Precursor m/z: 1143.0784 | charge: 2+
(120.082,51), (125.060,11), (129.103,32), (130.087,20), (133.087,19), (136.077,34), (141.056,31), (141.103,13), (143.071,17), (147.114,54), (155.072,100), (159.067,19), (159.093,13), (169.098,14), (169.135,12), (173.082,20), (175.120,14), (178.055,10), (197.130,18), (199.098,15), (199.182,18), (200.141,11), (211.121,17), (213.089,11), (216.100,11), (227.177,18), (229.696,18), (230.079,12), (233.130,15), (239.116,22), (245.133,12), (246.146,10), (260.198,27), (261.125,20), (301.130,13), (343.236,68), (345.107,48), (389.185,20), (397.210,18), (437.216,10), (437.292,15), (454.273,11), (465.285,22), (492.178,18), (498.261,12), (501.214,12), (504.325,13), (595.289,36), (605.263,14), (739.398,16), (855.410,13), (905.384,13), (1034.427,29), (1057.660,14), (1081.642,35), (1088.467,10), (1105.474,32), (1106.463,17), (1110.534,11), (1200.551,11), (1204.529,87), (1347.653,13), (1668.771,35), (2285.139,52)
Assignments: 147.114 -> y1 +K | 343.236 -> y3 +PV | 1081.642 -> y10 | 230.079 -> b2 +DN | 345.107 -> b3 +D | 492.178 -> b4 +F | 605.263 -> b5 +I | 905.384 -> b7 +YH | 1034.427 -> b8 +E | 1105.474 -> b9 +A | 1204.529 -> b10 +V | 129.103 -> y1-H2O | 130.087 -> y1-NH3 | 454.273 -> y4-NH3 | 397.210 -> int. EAVP | 437.216 -> int. HEAV | 498.261 -> int. PALDT | 501.214 -> int. YHEA | 120.082 -> imm(F) | 136.077 -> imm(Y)
Best candidate: DNDFIYHEAVPALDTLQPVK, secure
PTMs: none
Elemental formula: C104H157N25O33
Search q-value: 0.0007
Protein's organism: Homo sapiens
Order not shown by the fragments: D1-N2, Y6-H7, P11-Q17, P18-V19

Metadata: The sample originates from Homo sapiens. Recorded for this sample: strain: Jurkat clone E6-1; material: cells; medium: RPMI-1640 with 10% FBS. The proteins were cleaved with trypsin. Instrument: Q Exactive. Charge deconvolution was applied to those fragments whose charge was readable.